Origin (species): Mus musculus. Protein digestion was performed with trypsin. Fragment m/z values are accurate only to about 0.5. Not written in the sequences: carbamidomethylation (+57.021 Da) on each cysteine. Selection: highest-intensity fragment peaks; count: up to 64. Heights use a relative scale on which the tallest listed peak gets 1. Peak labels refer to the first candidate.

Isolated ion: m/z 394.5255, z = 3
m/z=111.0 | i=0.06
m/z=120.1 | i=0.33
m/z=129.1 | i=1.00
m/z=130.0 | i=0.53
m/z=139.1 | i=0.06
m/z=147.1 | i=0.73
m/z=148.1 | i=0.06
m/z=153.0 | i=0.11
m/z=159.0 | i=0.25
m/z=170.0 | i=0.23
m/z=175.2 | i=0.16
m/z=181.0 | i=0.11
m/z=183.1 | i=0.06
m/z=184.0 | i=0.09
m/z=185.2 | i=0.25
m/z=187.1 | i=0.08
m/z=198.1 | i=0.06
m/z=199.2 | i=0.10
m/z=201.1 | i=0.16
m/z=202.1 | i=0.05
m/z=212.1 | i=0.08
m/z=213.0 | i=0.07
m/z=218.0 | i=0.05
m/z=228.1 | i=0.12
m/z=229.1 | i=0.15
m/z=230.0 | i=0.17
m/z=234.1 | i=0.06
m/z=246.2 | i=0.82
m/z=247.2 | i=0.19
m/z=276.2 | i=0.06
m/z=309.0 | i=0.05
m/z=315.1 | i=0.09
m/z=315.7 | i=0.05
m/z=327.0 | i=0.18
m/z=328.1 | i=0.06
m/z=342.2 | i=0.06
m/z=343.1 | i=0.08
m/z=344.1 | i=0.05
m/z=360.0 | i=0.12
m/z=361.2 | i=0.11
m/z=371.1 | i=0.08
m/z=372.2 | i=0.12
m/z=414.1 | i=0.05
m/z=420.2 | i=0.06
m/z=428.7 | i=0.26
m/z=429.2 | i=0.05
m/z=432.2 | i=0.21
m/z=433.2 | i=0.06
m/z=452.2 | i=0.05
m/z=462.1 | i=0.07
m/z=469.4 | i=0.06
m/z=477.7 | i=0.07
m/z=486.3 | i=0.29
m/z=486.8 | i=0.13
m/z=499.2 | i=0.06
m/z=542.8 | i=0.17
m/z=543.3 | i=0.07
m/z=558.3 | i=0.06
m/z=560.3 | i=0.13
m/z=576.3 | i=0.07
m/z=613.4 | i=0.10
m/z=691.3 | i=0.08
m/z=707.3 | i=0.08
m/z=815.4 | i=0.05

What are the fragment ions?
y1+ +K 147.1; y2+ +V 246.2; y4+ +AD 432.2; y5+ +K 560.3; y6+ +F 707.3; y1-H2O+ 129.1; y4-H2O+ 414.1; y5-NH3+ 543.3; b3-H2O+ 343.1; a2+ 218.0; y3++ or b3++ 181.0; b2-H2O+ or y2-H2O+ 228.1; b2-NH3+ or y2-NH3+ 229.1; imm(F) 120.1; y4+ M+1 433.2

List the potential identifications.
NMDNFKADVK
Est. probability: 99%

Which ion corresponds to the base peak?
m/z 129.1 is due to y1-H2O+, that is, the last residue (K), charge 1+ after loss of water.

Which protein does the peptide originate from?
Inter-alpha-trypsin inhibitor heavy chain H3 (Itih3, Q61704), residues 511 to 520.

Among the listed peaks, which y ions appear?
y1, y2, y4, y5 and y6.